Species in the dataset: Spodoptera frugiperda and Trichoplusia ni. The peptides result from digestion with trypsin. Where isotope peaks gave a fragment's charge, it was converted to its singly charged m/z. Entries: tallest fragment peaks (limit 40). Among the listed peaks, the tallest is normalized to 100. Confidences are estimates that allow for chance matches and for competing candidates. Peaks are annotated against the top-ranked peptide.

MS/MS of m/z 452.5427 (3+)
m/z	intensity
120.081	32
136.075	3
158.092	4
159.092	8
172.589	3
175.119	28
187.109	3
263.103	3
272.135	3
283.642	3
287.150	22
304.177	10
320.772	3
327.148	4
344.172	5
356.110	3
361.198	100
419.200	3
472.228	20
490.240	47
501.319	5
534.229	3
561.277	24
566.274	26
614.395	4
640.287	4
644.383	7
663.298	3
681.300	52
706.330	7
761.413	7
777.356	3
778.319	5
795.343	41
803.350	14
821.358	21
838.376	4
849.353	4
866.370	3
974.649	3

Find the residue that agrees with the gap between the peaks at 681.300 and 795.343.
The residue matching the gap of 114.043 is asparagine (N), residue mass 114.043.

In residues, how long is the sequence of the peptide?
The peptide is 10 residues long.

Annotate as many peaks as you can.
y1 +R 175.119, y2 +W 361.198, y3 +E 490.240, y4 +A 561.277, b2 +FR 304.177, b4 +FD 566.274, b4(2+) 283.642, b5 +D 681.300, b6 +N 795.343, b7 +A 866.370, y1-17 158.092, y2-17 344.172, y2-17(2+) 172.589, y3-18 472.228, y4-18(2+) 272.135, b2-17 287.150, b6-17 778.319, b7-17 849.353, internal-FD 263.103, internal-RFDD 534.229, Imm-F 120.081, Imm-W 159.092

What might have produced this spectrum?
1) FRFDDNAEWR 99%

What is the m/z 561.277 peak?
For m/z 561.277, the assignment is y4: the last 4 residues (AEWR), charge 1+.

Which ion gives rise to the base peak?
For m/z 361.198, the assignment is y2: the last 2 residues (WR), charge 1+.

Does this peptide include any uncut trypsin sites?
n = 1; after R2.